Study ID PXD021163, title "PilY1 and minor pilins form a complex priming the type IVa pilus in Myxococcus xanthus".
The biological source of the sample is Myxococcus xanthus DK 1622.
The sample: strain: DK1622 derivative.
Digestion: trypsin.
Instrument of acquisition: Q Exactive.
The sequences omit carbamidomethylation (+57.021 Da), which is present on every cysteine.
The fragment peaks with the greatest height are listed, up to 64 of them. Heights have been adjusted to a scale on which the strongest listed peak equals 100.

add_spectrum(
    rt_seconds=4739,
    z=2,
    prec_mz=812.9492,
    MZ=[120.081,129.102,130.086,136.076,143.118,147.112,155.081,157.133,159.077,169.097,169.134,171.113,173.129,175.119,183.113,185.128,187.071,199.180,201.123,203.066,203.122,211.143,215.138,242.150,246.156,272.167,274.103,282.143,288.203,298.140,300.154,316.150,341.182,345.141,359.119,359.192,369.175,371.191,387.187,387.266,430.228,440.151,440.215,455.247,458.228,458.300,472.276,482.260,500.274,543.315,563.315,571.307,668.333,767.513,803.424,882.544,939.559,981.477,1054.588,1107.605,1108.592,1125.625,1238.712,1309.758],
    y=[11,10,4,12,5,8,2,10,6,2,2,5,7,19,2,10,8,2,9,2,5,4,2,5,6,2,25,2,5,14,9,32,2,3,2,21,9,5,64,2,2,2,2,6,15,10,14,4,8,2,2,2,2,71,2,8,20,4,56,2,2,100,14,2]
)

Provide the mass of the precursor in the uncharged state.
From (m/z − 1.00728) × 2 we get 1623.884 Da.

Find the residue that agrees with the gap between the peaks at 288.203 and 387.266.
Between the peaks lies a gap of 99.063, matching valine (V), for which the residue mass is 99.068.

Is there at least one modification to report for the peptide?
No modifications to list.

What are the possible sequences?
LSDAIADGDPIVAVIR (confident)

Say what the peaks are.
int(VA-CO) = 143.12 | int(AI-CO) = 157.13 | int(DA-CO) = 159.08 | int(VA) = 171.11 | a2 = 173.13 | y1 = 175.12 | b2-H2O = 183.11 | int(AI) = 185.13 | int(DA) = 187.07 | b2 = 201.12 | int(SD) = 203.07 | int(PI) = 211.14 | int(SDA) = 274.10 | y2 = 288.20 | b3-H2O = 298.14 | int(DAI) = 300.15 | b3 = 316.15 | int(ADGD) = 359.12 | a4 = 359.19 | b4-H2O = 369.18 | int(DAIA) = 371.19 | b4 = 387.19 | y3 = 387.27 | a5 = 472.28 | b5-H2O = 482.26 | b5 = 500.27 | a6 = 543.32 | y11^2 = 563.32 | b6 = 571.31 | b7-H2O = 668.33 | y7 = 767.51 | y8 = 882.54 | y9 = 939.56 | y10 = 1054.59 | y11-H2O = 1107.61 | y11-NH3 = 1108.59 | y11 = 1125.63 | y12 = 1238.71 | y13 = 1309.76

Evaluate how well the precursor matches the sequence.
Computed m/z 812.9489, giving +0.4 ppm error.